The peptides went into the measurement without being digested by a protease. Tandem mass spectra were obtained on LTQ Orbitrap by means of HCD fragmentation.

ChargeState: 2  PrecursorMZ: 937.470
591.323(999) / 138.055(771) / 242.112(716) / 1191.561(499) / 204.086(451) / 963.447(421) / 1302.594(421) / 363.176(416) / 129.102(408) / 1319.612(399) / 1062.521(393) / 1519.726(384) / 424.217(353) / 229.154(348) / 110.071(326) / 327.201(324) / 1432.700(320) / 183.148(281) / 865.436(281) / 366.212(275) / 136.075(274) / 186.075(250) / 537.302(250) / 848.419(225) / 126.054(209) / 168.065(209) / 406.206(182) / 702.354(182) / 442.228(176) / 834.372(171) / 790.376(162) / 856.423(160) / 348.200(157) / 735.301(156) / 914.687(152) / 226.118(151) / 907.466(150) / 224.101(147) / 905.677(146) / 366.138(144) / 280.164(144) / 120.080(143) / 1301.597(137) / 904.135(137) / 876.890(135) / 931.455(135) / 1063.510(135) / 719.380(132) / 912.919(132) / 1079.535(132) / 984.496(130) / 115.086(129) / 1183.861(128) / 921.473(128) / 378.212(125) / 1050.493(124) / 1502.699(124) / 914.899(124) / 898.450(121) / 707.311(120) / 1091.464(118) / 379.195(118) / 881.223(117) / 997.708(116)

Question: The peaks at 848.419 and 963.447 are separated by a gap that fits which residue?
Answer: The gap equals 115.028 and corresponds to aspartate (D), which has a residue mass of 115.027.

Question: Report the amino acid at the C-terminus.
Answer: The residue is leucine or isoleucine (L/I).

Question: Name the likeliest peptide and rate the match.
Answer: SGPLSLQEVDEQPQHPL (almost certain, 99%)

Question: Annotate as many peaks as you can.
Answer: 591.323 -> y5, 242.112 -> b3, 1191.561 -> y10, 963.447 -> y8, 1302.594 -> y11-NH3, 363.176 -> int. PQH, 1319.612 -> y11, 1062.521 -> y9, 1519.726 -> y13, 424.217 -> b5-H2O, 229.154 -> y2, 110.071 -> H immonium, 1432.700 -> y12, 865.436 -> y15^2, 366.212 -> y3, 537.302 -> b6-H2O, 848.419 -> y7, 702.354 -> y6-NH3, 442.228 -> b5, 856.423 -> y15-H2O^2, 348.200 -> y3-H2O, 226.118 -> int. QP, 224.101 -> b3-H2O, 1301.597 -> y11-H2O, 719.380 -> y6, 1502.699 -> y13-NH3